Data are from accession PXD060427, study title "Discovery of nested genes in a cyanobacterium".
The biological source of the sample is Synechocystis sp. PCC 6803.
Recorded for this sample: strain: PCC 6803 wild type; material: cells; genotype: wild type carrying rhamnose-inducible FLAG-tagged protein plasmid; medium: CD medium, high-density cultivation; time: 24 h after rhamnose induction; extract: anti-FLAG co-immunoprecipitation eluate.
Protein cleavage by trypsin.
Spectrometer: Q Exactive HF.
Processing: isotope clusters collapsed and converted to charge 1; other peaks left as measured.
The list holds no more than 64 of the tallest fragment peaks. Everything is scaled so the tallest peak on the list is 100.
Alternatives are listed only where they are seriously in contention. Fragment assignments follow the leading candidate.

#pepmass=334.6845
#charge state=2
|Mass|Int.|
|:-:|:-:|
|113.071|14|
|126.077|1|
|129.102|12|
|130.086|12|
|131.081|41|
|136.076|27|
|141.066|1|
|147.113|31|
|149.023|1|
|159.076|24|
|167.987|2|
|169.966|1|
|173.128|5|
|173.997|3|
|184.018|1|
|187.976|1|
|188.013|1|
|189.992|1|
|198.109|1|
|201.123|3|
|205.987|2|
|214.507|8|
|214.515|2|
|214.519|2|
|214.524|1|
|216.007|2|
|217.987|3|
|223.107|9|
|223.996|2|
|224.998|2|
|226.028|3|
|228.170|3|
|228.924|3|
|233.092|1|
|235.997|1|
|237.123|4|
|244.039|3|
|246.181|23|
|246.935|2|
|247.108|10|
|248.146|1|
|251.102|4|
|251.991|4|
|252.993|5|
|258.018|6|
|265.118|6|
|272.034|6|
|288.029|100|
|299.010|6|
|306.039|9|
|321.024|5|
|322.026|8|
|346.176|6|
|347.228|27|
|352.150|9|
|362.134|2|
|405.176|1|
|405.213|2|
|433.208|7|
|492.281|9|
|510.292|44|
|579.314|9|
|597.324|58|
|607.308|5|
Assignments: none
Candidates: no confident match
Measured neutral mass: 667.354 Da